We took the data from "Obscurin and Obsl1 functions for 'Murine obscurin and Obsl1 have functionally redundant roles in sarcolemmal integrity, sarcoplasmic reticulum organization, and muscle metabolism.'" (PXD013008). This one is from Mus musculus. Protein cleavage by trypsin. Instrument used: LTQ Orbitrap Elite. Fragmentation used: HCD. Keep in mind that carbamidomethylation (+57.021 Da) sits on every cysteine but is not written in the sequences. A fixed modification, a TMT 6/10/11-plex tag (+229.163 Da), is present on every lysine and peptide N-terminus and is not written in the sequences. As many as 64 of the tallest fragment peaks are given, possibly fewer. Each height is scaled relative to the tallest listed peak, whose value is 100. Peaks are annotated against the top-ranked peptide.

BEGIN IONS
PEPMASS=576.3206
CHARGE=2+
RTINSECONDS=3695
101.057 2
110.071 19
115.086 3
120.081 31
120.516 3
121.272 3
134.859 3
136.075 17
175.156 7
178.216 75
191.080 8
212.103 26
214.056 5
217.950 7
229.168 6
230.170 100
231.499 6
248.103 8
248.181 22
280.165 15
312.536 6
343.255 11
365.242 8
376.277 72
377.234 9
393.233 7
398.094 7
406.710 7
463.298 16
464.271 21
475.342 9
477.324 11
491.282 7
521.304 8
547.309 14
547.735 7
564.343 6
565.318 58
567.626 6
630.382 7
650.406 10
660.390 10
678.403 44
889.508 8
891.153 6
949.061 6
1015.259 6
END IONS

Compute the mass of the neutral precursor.
The value is 1150.627 Da, the product of (m/z − 1.00728) and 2.

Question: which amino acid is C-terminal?
Methionine (M)

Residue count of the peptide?
Number of residues: 8.

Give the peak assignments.
136.075 imm. Y
230.170 tag ion
365.242 a1
393.233 b1
464.271 b2
547.309 b3-H2O
565.318 b3
650.406 a4
660.390 b4-H2O
678.403 b4
889.508 b6

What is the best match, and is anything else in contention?
YATLPNIM
Assignment confidence: very likely
Not ruled out: none